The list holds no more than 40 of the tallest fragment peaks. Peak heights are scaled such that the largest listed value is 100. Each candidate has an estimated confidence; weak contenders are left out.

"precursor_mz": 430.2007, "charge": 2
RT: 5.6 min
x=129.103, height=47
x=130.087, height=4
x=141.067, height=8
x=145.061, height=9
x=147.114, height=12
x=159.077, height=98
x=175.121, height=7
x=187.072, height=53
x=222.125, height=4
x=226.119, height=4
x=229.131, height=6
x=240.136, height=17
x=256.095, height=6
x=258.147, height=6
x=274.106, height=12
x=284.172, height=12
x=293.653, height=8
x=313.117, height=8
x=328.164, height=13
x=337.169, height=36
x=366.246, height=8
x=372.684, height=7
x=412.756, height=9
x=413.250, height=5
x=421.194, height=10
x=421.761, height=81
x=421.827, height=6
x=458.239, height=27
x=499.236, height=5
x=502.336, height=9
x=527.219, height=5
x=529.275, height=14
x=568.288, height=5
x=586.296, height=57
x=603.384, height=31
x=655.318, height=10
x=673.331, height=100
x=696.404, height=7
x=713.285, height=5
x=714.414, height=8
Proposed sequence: DASGASSHK
Probability: 0.99
Elemental formula: C33H54N12O15
Theoretical neutral mass: 858.3832 Da
Precursor mass error: +4.3 ppm
Matched intensity: 71%
Precursor neutral mass: 858.387 Da
Cleavage: one end was not made by the enzyme
Residues whose order the peaks leave open: none
Peak identities:
ion	m/z
y1-H2O	129.103
y1-NH3	130.087
internal SG	145.061
y1	147.114
a2	159.077
b2	187.072
b3-H2O	256.095
b3	274.106
y2	284.172
y6++	293.653
b4-H2O	313.117
y7-H2O++	328.164
y7++	337.169
y8++	372.684
p-H2O++	421.194
y4	458.239
y5	529.275
y6-H2O	568.288
y6	586.296
y7-H2O	655.318
y7	673.331
b8	713.285

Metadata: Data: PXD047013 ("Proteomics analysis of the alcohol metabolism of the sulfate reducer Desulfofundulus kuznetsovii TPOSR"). Source organism: Desulfofundulus sp. TPOSR. The sample: strain: TPOSR (DSM 110707); genome: GCF_011393055.1; material: cells; time: mid-exponential phase. The digestion used trypsin. Setup: Orbitrap Exploris 480, HCD.